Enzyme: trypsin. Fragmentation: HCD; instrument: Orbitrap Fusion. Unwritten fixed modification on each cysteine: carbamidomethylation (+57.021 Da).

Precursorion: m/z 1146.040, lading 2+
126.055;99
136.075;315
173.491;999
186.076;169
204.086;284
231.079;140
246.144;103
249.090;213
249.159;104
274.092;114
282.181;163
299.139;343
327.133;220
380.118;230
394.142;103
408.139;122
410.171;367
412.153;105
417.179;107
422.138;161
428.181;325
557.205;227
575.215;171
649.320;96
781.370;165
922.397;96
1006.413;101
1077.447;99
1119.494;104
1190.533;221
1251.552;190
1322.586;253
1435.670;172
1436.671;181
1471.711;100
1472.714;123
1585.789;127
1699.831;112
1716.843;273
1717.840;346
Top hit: YYTM[Oxidation]PALLAGSYYKDEYLN
P(correct): 90%
Also possible: nothing close
Modifications: oxidation on M4; Backbone bonds with an ion: 8 of 18; Measured neutral mass: 2290.065 Da
Identified fragments: 136.075 Y immonium, 231.079 int. TM[Oxidation]-H2O, 246.144 y2, 249.090 int. TM[Oxidation], 282.181 int. PAL, 299.139 a2, 327.133 b2, 394.142 int. YTM[Oxidation]-H2O, 408.139 int. DEY, 410.171 b3-H2O, 412.153 int. YTM[Oxidation], 417.179 int. TM[Oxidation]PA, 428.181 b3, 557.205 b4-H2O, 575.215 b4, 781.370 y6, 1251.552 y10, 1322.586 y11, 1435.670 y12, 1436.671 y12 isotope, 1699.831 y15-NH3, 1716.843 y15, 1717.840 y15 isotope